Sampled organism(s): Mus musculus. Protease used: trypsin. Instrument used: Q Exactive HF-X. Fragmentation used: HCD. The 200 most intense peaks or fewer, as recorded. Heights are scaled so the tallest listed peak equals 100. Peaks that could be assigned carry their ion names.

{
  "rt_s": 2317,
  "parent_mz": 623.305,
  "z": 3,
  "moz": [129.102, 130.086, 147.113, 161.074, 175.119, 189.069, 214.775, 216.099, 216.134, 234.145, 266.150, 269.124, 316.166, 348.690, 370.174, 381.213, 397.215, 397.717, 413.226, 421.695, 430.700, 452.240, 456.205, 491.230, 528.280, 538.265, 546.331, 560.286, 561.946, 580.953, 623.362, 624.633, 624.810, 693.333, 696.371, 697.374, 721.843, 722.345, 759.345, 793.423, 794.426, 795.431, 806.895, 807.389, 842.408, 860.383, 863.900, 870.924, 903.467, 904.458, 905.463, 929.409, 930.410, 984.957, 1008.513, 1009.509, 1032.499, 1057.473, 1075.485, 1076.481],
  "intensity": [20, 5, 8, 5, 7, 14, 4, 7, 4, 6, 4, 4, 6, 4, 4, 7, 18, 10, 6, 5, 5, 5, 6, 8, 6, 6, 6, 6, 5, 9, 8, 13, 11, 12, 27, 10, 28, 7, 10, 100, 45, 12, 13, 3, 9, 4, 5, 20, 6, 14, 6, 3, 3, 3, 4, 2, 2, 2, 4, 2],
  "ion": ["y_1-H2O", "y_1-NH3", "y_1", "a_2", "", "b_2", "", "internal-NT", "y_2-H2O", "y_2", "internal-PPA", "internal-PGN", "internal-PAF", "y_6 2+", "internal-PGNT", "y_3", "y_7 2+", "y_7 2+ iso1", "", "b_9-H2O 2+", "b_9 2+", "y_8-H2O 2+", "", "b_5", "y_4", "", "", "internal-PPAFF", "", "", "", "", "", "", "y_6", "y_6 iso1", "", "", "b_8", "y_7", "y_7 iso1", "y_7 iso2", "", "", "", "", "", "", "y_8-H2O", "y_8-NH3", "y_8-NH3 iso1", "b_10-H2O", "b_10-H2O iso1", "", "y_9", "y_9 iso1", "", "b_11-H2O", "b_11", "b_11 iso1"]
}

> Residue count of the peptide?
Number of residues: 18.

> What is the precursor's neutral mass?
M = (m/z − 1.00728) × 3 = 1866.893 Da.

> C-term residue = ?
K, that is, lysine.

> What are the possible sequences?
1. MGSKSPGNTSQPPAFFSK, probability 0.99

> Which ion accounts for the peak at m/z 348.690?
The signal at m/z 348.690 corresponds to y_6 2+, namely the last 6 residues (PAFFSK), charge 2+.

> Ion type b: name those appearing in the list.
b2, b5, b8, b9 and b11.

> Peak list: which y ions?
y1, y2, y3, y4, y6, y7 and y9.

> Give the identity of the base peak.
At m/z 793.423: y_7, corresponding to the last 7 residues (PPAFFSK), charge 1+.